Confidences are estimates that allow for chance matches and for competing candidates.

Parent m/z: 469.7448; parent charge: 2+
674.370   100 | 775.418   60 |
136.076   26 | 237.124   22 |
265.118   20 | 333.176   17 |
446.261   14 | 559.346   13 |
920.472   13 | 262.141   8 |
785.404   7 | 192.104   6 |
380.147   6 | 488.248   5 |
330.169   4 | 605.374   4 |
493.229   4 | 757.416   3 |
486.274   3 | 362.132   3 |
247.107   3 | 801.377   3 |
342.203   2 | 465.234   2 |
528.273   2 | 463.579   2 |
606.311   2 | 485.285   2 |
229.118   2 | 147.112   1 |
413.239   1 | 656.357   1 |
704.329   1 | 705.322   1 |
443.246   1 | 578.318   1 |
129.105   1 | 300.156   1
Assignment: YTDLIADK
Match probability: 0.99
PTMs: none; Chemical formula: C42H67N9O15; Monoisotopic mass: 937.4757 Da; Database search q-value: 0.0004; Stretches of unproven order: none
Fragment ions: y1-18 (129.105) | imm. Y (136.076) | y1 (147.112) | int DL (229.118) | a2 (237.124) | b2-18 (247.107) | y2 (262.141) | b2 (265.118) | int IAD (300.156) | int TDL (330.169) | y3 (333.176) | int DLI (342.203) | b3-18 (362.132) | b3 (380.147) | int DLIA (413.239) | int TDLI (443.246) | y4 (446.261) | a4 (465.234) | b4 (493.229) | y5 (559.346) | a5 (578.318) | b5 (606.311) | y6-18 (656.357) | y6 (674.370) | y7-18 (757.416) | y7 (775.418)

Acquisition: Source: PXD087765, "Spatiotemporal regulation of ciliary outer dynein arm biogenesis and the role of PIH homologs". Biological source: Trypanosoma brucei. Sample details: genotype: PIH1D1 RNAi knockdown. The peptides come from proteins digested with trypsin. Which instrument? TripleTOF 5600.